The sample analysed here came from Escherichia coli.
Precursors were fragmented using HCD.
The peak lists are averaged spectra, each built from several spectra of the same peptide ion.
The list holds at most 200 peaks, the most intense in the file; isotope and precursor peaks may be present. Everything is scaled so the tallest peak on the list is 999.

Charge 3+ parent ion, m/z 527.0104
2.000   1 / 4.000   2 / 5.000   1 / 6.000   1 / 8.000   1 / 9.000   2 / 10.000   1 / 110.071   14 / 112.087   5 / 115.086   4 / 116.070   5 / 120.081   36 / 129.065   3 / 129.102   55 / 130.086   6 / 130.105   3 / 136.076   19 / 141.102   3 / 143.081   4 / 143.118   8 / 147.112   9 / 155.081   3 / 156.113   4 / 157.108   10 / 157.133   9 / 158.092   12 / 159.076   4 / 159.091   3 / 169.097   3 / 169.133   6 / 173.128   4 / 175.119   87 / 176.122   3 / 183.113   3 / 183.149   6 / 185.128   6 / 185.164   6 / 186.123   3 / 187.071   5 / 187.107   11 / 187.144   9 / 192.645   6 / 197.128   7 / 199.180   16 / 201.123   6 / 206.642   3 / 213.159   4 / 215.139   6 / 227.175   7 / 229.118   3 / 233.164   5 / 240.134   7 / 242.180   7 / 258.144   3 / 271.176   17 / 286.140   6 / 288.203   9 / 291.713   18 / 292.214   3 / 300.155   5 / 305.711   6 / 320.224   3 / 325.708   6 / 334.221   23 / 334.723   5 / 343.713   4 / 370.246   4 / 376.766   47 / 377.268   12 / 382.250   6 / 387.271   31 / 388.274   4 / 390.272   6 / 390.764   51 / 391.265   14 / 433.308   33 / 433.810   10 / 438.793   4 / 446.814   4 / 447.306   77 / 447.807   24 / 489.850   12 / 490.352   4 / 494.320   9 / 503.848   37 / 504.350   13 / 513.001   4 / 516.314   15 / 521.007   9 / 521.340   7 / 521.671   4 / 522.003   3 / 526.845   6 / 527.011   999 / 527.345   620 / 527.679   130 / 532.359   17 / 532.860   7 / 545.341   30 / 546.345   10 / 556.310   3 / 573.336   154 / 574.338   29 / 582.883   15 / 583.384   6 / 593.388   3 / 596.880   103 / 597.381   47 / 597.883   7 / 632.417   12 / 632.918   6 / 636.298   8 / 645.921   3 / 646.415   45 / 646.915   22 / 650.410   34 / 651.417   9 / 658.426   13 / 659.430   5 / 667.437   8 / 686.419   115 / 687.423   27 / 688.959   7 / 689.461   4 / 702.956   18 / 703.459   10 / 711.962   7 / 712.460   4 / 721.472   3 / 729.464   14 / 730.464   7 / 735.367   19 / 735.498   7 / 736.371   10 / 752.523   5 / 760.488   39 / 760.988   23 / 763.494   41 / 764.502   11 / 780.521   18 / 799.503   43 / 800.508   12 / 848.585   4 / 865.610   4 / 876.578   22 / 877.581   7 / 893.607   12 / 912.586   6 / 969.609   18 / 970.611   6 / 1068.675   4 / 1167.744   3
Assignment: RRVVVGLLLGEVIR 99%
PTMs: none
Elemental formula: C71H131N23O17
Matched intensity: 82%
Protein: Trigger factor (tig, P0A850)
Species: Escherichia coli
Peak identities:
175.119 y1
288.203 y2
387.271 y3
516.314 y4
573.336 y5
686.419 y6
343.713 y6^2
799.503 y7
912.586 y8
969.609 y9
1068.675 y10
1167.744 y11
711.962 y13^2
157.108 b2^2
206.642 b3^2
305.711 b5^2
667.437 b6
334.221 b6^2
780.521 b7
390.764 b7^2
893.607 b8
447.306 b8^2
503.848 b9^2
532.359 b10^2
596.880 b11^2
646.415 b12^2
702.956 b13^2
158.092 y1-NH3
271.176 y2-NH3
370.246 y3-NH3
556.310 y5-NH3
494.320 b4-NH3
593.388 b5-NH3
650.410 b6-NH3
325.708 b6-NH3^2
763.494 b7-NH3
382.250 b7-NH3^2
876.578 b8-NH3
438.793 b8-NH3^2
752.523 a7
865.610 a8
521.007 precursor-H2O^3
527.011 precursor^3
159.076 internal GE-CO
185.164 internal VI-CO
187.071 internal GE
199.180 internal LL-CO
201.123 internal EV-CO
213.159 internal VI
227.175 internal LL
229.118 internal EV
286.140 internal GEV
300.155 internal LGE
112.087 imm. R-NH3
176.122 y1+i
334.723 b6^2+i
388.274 y3+i
391.265 b7^2+i
447.807 b8^2+i
504.350 b9^2+i
521.340 precursor-H2O^3+i
521.671 precursor-H2O^3+2i
522.003 precursor-H2O^3+3i
527.345 precursor^3+i
527.679 precursor^3+2i
532.860 b10^2+i
574.338 y5+i
597.381 b11^2+i
597.883 b11^2+2i
646.915 b12^2+i
651.417 b6-NH3+i
687.423 y6+i
703.459 b13^2+i
712.460 y13^2+i
764.502 b7-NH3+i
800.508 y7+i
877.581 b8-NH3+i
970.611 y9+i